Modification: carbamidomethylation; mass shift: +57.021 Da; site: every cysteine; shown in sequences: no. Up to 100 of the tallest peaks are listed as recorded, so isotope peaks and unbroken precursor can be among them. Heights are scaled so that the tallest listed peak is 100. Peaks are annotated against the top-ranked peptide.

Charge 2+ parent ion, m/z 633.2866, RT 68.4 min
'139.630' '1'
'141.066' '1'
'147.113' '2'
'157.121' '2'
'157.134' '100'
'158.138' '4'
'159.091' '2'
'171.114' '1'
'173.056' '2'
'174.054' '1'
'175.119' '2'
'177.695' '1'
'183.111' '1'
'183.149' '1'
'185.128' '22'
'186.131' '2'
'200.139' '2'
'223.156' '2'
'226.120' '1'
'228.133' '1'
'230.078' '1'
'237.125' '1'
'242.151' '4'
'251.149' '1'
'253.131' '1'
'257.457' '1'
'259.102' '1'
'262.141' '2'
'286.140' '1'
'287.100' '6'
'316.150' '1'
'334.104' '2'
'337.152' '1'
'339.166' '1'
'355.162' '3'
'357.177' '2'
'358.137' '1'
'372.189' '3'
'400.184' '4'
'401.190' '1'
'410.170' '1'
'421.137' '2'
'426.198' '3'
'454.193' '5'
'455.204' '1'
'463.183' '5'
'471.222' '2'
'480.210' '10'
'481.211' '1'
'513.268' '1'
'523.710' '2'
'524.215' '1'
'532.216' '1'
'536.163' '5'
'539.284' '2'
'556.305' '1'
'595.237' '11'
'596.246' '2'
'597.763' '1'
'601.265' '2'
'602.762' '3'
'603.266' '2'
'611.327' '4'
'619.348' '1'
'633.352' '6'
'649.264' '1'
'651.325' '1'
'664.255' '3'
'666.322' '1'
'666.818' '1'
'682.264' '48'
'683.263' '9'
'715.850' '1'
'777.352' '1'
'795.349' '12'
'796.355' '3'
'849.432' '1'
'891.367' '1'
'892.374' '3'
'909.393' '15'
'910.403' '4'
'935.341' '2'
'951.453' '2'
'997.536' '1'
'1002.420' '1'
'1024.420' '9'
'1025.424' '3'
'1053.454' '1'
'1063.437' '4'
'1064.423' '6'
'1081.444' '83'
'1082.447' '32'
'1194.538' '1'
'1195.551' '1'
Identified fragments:
mz,ion
147.113,y1
262.141,y2
480.210,y3
595.237,y4
682.264,y5
795.349,y6
909.393,y7
455.204,y7 2+
1024.420,y8
1081.444,y9
1194.538,y10
597.763,y10 2+
185.128,b2
242.151,b3
357.177,b4
471.222,b5
463.183,y3-NH3
664.255,y5-H2O
777.352,y6-H2O
892.374,y7-NH3
1063.437,y9-H2O
1064.423,y9-NH3
532.216,y9-H2O 2+
339.166,b4-H2O
454.193,b5-NH3
157.134,a2
171.114,internal IG
173.056,internal GD
200.139,internal NI-CO
228.133,internal NI
230.078,internal DN
286.140,internal IGD
287.100,internal GDN
316.150,internal ISD
334.104,internal DW(+31.99)
400.184,internal IGDN
421.137,internal SDW(+31.99)
536.163,internal SDW(+31.99)D
159.091,imm(W)
158.138,a2 13C
186.131,b2 13C
401.190,internal IGDN 13C
481.211,y3 13C
596.246,y4 13C
683.263,y5 13C
796.355,y6 13C
910.403,y7 13C
1025.424,y8 13C
1082.447,y9 13C
1195.551,y10 13C
Suggested sequence: AIGDNISDW(+31.99)DK (confidence 90%)
Share of listed intensity explained: 86%
Bond coverage: 10 of 10
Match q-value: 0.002
Protein match: Triosephosphate isomerase (RvY_15542-1, A0A1D1VWH4)
Residues: 150-160
Protein's organism: Ramazzottius varieornatus
Precursor neutral mass: 1264.559 Da
Stretches of unproven order: none

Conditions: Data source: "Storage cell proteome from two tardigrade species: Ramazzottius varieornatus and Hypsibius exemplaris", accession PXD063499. Organisms in this study: Ramazzottius varieornatus and Hypsibius exemplaris. The sample: material: storage cells; treatment: starved 48 h. Protease: trypsin. Fragmentation by HCD; spectra measured on Orbitrap Exploris 480.